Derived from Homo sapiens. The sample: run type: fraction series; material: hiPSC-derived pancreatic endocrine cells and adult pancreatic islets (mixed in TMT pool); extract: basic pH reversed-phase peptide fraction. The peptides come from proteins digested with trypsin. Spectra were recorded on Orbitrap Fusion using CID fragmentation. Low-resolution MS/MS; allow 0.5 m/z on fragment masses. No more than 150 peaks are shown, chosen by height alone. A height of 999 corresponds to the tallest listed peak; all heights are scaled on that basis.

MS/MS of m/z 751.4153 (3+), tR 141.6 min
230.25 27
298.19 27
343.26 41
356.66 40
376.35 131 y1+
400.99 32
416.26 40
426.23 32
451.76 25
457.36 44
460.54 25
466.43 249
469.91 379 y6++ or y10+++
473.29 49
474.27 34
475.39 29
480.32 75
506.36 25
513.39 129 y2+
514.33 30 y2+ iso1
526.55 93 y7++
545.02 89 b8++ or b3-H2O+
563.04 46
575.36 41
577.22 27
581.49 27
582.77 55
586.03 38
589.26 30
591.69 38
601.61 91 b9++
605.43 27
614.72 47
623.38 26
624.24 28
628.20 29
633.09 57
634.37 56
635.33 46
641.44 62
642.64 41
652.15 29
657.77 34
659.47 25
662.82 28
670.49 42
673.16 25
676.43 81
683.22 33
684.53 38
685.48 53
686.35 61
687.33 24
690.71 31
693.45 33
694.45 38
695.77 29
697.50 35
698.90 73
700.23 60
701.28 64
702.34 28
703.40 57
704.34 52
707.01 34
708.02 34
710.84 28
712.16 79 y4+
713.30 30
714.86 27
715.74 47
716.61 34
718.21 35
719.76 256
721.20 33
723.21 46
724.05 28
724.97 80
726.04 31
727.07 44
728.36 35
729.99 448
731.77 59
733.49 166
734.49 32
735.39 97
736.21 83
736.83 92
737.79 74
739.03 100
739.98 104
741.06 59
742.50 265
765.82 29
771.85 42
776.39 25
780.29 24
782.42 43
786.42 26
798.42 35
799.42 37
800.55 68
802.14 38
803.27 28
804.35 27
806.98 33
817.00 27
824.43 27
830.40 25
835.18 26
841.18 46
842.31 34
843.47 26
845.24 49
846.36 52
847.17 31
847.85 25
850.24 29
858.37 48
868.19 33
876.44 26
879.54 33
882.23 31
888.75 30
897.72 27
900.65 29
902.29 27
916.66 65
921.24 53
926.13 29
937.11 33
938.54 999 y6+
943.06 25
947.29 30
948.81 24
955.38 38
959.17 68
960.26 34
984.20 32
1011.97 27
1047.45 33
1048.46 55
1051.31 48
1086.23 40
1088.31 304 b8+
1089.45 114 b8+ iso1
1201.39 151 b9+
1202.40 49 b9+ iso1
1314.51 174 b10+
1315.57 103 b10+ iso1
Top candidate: [+229.1629]-IYGAD[-18.0106]DIELLPEAQHK[+229.1629]
Probability correct: 0.65
Could also be: [+229.1629]-IYGADD[-18.0106]IELLPEAQHK[+229.1629] (confidence 0.20)
Same sequence; the site is what is uncertain.
Organism: Homo sapiens | Observed mass: 2251.224 Da